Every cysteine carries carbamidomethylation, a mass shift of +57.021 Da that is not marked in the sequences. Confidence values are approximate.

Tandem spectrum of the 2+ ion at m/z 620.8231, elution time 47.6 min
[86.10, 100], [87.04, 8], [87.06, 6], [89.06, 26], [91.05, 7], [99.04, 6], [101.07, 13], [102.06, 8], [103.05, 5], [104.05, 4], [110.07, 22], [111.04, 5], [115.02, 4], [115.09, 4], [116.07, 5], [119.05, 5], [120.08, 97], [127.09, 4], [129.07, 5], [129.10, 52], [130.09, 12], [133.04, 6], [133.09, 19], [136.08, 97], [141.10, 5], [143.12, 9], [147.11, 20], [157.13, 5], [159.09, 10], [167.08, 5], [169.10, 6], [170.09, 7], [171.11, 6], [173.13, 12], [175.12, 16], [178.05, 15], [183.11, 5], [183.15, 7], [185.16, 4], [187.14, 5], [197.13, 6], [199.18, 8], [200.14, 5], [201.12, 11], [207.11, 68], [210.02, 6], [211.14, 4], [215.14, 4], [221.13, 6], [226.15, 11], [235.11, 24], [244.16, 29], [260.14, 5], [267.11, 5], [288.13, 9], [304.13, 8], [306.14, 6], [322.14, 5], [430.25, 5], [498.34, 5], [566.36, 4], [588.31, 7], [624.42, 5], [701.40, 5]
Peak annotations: L/I immonium (86.10); F immonium (120.08); y1-H2O (129.10); y1-NH3 (130.09); Y immonium (136.08); internal IG-CO (143.12); y1 (147.11); W immonium (159.09); internal IG (171.11); a2 (207.11); y2-H2O (226.15); b2 (235.11); y2 (244.16); internal TW-CO (260.14); internal TW (288.13); b3-H2O (304.13); internal SFA (306.14); b3 (322.14); y3 (430.25); y5 (588.31); y6 (701.40)
Possible sequences:
1. AYSFAIGTWPK (99%)
PTMs: none; Elemental formula: C61H85N13O15; Calculated monoisotopic mass: 1239.6288 Da; Precursor error: +2.3 ppm

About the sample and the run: Material from Xenopus laevis was analysed. Protein digestion was performed with trypsin. The experiment used Q Exactive as its mass spectrometer.